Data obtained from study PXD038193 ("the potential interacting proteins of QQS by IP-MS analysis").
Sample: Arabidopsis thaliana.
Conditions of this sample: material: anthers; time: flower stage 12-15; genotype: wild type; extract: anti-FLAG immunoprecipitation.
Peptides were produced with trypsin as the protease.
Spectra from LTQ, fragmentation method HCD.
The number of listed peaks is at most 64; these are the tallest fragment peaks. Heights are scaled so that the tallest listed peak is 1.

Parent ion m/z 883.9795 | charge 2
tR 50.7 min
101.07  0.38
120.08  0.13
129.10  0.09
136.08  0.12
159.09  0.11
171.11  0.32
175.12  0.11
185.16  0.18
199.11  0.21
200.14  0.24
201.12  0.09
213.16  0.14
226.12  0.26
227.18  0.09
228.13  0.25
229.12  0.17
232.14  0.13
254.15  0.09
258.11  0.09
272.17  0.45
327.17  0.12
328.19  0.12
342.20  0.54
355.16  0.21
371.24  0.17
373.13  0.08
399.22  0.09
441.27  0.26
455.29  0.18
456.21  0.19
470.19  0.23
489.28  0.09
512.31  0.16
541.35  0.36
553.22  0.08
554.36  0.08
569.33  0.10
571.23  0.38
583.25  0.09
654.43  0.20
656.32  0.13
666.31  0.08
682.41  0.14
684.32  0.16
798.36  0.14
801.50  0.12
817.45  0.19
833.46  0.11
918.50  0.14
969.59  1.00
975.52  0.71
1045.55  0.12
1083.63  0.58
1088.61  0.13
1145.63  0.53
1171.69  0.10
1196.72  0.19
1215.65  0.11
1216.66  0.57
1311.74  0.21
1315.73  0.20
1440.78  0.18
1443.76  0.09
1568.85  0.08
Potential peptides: {"TPQEDINPAFIGLVPR": "99%"}
Mods: none; Elemental formula: C80H127N21O24; Backbone bonds with an ion: 13 of 15; Measured neutral mass: 1765.944 Da
Annotation: 969.59 y9, 1083.63 y10, 272.17 y2, 101.07 imm(Q), 571.23 b5, 541.35 y5, 171.11 a2, 226.12 PQ internal, 228.13 IN internal, 200.14 IN-28 internal, 470.19 PQED internal, 355.16 PQE internal, 199.11 b2, 1311.74 y12, 654.43 y6, 456.21 b4, 1196.72 y11, 1440.78 y13, 185.16 LV-28 internal, 371.24 y3, 229.12 DI internal, 684.32 b6, 213.16 LV internal, 798.36 b7, 656.32 a6, 120.08 imm(F), 801.50 y7, 327.17 b3, 175.12 y1, 833.46 y15^2, 258.11 QE internal, 201.12 DI-28 internal, 1568.85 y14, 553.22 b5-18, 666.31 b6-18, 373.13 QED internal